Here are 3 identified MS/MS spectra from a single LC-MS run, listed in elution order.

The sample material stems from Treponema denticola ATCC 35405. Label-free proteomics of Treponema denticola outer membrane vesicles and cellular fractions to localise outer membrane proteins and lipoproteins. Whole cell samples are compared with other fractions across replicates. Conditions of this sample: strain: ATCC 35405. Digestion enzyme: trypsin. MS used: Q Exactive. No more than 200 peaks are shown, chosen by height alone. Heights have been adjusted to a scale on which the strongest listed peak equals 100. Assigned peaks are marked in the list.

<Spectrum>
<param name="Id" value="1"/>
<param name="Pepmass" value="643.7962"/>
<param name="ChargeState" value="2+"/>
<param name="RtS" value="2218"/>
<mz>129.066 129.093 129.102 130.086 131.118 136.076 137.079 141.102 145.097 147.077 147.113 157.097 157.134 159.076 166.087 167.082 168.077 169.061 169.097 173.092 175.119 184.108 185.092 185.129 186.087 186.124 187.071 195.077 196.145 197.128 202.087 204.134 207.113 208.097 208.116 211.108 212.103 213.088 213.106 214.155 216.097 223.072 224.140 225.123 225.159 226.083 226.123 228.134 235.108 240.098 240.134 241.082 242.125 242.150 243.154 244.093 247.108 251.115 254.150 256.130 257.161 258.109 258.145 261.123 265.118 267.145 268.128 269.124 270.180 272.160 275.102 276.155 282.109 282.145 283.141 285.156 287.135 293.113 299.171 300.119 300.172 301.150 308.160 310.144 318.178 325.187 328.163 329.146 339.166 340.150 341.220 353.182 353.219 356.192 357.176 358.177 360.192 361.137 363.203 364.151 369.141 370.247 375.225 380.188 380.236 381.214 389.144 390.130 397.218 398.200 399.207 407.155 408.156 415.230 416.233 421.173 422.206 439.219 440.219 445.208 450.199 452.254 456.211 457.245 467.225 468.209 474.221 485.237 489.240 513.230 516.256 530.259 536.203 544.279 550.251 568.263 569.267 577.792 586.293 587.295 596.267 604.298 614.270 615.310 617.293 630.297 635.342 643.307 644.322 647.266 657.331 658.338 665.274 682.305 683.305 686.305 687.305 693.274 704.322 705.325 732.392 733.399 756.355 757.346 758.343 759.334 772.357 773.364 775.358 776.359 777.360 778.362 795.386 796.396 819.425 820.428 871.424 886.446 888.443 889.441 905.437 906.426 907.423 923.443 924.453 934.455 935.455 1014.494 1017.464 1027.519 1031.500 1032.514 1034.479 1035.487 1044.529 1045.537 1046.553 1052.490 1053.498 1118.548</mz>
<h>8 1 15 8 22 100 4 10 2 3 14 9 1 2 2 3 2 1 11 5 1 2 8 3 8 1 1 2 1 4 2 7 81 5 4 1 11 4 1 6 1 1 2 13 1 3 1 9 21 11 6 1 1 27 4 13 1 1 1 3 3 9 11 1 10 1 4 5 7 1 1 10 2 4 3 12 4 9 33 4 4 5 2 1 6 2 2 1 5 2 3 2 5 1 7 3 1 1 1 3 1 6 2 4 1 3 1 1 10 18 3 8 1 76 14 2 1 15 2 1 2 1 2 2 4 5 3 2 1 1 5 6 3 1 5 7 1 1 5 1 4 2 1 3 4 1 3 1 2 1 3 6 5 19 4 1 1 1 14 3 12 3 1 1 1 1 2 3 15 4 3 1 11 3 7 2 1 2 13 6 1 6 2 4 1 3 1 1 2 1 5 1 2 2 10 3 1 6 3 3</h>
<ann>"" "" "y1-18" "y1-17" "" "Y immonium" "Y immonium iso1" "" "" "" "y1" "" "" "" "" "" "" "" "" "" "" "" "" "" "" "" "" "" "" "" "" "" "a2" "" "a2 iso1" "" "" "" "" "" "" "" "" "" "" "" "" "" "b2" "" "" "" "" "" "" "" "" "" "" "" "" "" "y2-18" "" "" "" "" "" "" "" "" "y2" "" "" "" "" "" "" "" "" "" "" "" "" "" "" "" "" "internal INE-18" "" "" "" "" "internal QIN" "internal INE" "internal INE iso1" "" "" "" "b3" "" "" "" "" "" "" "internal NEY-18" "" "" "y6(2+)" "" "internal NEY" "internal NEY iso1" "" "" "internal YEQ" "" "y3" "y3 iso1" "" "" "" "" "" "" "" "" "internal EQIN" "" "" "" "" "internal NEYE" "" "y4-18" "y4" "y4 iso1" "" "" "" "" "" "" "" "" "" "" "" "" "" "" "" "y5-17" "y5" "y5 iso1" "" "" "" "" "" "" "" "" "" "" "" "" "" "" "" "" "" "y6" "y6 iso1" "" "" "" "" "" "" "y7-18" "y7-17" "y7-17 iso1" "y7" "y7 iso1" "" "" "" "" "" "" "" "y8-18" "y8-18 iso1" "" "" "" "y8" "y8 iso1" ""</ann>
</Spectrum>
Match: AYEQINEYEK, 99%
Another precursor seems to contribute: IQGVLASSDPNGK/2 at m/z 643.34, with y2 204.134, b2 242.150, b3 299.171, y3 318.178, y4 415.230, y5 530.259, y6 617.293, y7 704.322, y8 775.358, y9 888.443, y11 1044.529

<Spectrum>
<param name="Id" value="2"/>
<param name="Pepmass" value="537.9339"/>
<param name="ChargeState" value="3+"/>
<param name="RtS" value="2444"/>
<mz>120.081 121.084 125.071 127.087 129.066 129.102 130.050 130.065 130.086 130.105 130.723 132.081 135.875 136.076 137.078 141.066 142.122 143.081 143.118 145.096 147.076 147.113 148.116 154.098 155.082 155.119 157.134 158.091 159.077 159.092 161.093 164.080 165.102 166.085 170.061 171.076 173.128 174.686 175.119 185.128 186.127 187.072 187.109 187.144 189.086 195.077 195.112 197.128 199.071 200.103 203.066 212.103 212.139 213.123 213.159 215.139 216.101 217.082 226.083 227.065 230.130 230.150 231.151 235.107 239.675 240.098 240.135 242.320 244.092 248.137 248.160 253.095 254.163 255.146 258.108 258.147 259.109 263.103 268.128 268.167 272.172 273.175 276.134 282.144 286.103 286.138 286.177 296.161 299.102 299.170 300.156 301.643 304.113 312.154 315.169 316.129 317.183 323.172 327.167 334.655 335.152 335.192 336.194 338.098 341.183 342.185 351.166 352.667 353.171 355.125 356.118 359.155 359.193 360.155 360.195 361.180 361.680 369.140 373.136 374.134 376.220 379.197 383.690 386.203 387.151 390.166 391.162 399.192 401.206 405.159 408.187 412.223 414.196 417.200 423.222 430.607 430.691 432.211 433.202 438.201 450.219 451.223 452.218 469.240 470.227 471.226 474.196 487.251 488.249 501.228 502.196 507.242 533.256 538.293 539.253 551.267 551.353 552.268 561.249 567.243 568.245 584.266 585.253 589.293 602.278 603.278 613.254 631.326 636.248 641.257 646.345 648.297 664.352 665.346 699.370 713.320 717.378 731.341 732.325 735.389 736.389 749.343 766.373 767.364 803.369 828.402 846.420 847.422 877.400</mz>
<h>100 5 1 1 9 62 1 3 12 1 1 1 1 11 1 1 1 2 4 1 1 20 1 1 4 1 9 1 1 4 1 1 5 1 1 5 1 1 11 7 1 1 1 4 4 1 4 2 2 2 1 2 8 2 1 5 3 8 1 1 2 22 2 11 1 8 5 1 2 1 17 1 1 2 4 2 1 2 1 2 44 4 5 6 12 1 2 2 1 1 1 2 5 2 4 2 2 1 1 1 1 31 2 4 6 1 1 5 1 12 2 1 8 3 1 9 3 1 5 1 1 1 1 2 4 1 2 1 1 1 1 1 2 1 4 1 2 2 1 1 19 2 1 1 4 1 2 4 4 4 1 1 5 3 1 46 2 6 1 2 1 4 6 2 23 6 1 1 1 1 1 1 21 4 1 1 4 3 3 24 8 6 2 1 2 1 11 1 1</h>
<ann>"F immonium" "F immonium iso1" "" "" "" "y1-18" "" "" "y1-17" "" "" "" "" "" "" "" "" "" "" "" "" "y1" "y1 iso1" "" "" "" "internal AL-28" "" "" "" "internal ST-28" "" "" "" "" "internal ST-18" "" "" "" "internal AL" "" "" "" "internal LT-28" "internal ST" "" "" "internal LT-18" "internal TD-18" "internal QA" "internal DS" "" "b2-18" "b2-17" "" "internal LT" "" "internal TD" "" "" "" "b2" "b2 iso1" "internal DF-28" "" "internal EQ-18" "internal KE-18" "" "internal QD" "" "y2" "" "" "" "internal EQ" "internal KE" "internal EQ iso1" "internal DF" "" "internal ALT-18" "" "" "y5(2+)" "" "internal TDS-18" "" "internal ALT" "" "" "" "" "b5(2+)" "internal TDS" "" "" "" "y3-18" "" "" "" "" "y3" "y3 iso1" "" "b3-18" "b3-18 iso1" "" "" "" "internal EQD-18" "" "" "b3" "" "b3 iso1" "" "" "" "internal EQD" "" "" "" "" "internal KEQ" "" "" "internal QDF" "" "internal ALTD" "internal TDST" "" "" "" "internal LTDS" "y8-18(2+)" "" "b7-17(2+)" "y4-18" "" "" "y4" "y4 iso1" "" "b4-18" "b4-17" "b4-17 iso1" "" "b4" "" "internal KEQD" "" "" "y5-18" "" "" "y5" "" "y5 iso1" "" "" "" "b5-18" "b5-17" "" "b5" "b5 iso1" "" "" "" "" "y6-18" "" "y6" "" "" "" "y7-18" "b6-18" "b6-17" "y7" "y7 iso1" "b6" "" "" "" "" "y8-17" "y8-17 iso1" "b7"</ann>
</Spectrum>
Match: TKEQDFQALTDSTK, 99%

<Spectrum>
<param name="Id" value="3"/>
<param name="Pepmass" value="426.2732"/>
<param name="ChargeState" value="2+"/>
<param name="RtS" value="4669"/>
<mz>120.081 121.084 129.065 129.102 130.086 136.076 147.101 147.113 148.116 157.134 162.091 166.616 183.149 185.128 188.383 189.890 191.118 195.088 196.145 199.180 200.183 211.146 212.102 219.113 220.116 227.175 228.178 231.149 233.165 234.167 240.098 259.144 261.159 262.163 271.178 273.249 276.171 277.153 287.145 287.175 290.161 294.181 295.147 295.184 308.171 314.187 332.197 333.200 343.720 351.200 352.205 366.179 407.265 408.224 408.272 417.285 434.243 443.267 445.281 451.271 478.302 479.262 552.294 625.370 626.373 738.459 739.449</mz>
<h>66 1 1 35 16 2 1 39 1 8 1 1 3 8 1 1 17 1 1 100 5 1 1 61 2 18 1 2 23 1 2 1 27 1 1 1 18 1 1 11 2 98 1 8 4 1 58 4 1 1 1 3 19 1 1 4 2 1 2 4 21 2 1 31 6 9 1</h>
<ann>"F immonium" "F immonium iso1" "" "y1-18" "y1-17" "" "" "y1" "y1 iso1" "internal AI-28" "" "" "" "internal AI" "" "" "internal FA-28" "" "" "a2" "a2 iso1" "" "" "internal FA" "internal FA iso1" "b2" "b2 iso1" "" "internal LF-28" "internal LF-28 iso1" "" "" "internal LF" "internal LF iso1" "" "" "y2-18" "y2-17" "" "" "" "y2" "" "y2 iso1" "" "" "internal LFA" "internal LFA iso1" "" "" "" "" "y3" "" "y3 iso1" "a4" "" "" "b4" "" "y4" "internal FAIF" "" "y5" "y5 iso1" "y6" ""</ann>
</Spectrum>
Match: LLFAIFK, 99%